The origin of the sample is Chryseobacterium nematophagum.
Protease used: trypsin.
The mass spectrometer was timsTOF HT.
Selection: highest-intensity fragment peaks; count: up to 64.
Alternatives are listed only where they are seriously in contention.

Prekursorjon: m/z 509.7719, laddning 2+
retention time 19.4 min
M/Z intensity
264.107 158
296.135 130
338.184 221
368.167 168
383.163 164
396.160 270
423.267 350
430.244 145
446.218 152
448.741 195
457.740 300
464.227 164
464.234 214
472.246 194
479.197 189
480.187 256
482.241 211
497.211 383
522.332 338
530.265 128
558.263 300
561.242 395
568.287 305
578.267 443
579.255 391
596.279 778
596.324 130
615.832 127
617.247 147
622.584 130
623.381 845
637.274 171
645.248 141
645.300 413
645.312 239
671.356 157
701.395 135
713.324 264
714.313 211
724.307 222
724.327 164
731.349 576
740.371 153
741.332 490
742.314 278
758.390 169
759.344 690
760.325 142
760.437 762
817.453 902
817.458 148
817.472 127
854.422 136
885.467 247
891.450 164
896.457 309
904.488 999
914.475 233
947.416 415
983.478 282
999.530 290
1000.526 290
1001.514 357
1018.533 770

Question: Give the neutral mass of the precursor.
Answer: (m/z − 1.00728) × 2 = 1017.529 Da.

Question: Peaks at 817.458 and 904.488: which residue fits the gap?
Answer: A gap of 87.030 fits serine (S), residue mass 87.032.

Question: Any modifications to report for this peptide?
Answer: None to report.

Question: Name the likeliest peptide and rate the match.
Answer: NSGHTVYIK
Certainty: 99%

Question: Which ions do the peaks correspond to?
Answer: 296.135 internal GHT | 338.184 internal HTV | 368.167 a4 | 396.160 b4 | 479.197 b5-H2O | 480.187 b5-NH3 | 497.211 b5 | 522.332 y4 | 568.287 a6 | 578.267 b6-H2O | 579.255 b6-NH3 | 596.279 b6 | 623.381 y5 | 731.349 a7 | 741.332 b7-H2O | 742.314 b7-NH3 | 759.344 b7 | 760.437 y6 | 817.458 y7 | 854.422 b8-H2O | 904.488 y8 | 1018.533 precursor

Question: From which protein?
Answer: MarR family transcriptional regulator (D1631_10855, A0A3M7THM9), residues 110 to 118.